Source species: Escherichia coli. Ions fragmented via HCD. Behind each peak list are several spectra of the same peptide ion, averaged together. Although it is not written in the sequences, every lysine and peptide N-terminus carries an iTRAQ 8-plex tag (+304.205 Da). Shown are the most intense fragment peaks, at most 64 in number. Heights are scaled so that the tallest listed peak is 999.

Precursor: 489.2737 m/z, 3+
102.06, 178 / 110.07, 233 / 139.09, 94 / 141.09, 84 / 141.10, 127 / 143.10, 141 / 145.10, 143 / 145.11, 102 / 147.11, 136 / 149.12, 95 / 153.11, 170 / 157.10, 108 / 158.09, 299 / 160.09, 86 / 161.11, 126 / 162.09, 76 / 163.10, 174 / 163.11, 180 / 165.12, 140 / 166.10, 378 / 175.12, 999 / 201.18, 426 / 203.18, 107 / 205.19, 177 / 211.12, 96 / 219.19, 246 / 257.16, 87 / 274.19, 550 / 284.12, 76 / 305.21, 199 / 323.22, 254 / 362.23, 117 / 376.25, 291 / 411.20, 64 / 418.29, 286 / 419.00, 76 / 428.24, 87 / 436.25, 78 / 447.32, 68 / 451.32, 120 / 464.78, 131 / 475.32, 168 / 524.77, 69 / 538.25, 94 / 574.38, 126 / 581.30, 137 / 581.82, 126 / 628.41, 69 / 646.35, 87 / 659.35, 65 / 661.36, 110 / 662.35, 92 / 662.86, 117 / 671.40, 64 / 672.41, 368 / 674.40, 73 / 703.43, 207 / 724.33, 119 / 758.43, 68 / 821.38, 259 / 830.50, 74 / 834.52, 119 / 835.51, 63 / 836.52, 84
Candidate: IARPGEFSER
Estimated confidence: 0.99
Other contenders: none found
PTMs: only the fixed ones; Intensity explained: 32%; Bonds covered: 6 of 9; Protein: tRNA modification GTPase MnmE (mnmE, P25522); Protein positions: 105-114; Stretches of unproven order: A2-R3, G5-E6, F7-S8
Assignments:
- 175.12: y1
- 538.25: y4
- 724.33: y6
- 821.38: y7
- 411.20: y7²⁺
- 524.77: y9²⁺
- 418.29: b1
- 323.22: b3²⁺
- 464.78: b6²⁺
- 581.82: b8²⁺
- 646.35: b9²⁺
- 158.09: y1-NH3
- 628.41: b3-NH3
- 284.12: int. PGE
- 102.06: imm(E)
- 305.21: intact tag